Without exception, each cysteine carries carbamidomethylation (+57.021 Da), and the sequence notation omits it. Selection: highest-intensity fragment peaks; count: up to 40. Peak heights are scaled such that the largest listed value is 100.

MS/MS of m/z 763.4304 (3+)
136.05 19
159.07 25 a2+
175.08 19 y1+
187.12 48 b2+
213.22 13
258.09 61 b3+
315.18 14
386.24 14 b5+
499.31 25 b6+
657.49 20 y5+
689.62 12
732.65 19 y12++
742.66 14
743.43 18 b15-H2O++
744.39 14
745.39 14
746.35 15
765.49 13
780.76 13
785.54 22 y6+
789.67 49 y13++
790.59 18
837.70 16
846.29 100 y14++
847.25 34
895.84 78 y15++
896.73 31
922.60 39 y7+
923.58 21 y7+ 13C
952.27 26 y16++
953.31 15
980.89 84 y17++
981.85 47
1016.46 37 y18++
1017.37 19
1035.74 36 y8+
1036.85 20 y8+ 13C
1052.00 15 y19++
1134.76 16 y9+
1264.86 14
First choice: DAAAGLVLNSLEVLHQQQLLR
Match probability: 99%
Close rivals: none
Modifications: none | Formula: C100H170N30O31 | Intensity explained: 70% | Backbone bonds with an ion: 14 of 20 | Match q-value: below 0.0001

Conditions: The specimen is from Toxoplasma gondii. Digestion protease: trypsin. Run on Orbitrap Eclipse. Low-resolution MS/MS; allow 0.5 m/z on fragment masses.